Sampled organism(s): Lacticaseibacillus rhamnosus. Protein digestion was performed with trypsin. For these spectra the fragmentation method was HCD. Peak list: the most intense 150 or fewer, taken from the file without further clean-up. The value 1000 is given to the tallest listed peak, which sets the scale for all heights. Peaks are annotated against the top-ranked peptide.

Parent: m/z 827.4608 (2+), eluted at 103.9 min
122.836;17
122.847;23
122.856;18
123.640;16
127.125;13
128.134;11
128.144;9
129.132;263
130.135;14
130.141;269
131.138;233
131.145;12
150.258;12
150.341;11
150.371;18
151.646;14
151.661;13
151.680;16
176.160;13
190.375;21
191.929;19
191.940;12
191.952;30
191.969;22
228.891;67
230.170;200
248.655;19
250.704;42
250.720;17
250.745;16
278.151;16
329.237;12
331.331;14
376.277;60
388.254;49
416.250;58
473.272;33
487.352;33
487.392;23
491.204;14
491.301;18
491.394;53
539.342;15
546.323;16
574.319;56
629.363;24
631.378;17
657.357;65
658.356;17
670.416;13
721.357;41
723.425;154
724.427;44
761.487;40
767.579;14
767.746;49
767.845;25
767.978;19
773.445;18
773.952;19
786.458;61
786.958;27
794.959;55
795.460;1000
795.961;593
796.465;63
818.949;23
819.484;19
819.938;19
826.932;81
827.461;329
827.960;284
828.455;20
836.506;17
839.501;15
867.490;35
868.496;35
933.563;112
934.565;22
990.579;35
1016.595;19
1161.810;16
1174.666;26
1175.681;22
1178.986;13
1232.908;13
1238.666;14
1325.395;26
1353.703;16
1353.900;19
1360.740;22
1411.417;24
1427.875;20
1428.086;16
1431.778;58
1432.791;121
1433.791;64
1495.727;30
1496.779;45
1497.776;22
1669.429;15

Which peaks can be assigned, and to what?
376.277 (y1); 539.342 (y2); 723.425 (y4); 836.506 (y5); 933.563 (y6); 1238.666 (y9); 416.250 (b1); 473.272 (b2); 574.319 (b3); 721.357 (b4); 819.484 (y5-NH3); 1016.595 (y7-CH4SO); 1174.666 (y9-CH4SO); 657.357 (b4-CH4SO); 867.490 (b6-CH4SO); 388.254 (a1); 546.323 (a3); 795.460 (precursor-CH4SO++); 818.949 (precursor-NH3++); 827.461 (precursor++); 230.170 (tag ion); 127.125 (tag reporter); 128.134 (tag reporter); 129.132 (tag reporter); 130.135 (tag reporter); 130.141 (tag reporter); 131.138 (tag reporter); 131.145 (tag reporter); 658.356 (b4-CH4SO iso1); 724.427 (y4 iso1); 795.961 (precursor-CH4SO++ iso1); 796.465 (precursor-CH4SO++ iso2); 827.960 (precursor++ iso1); 828.455 (precursor++ iso2); 868.496 (b6-CH4SO iso1); 934.565 (y6 iso1)

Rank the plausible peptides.
(tmt)-WGTM(ox)PLPSYK(tmt)
Conf.: 0.99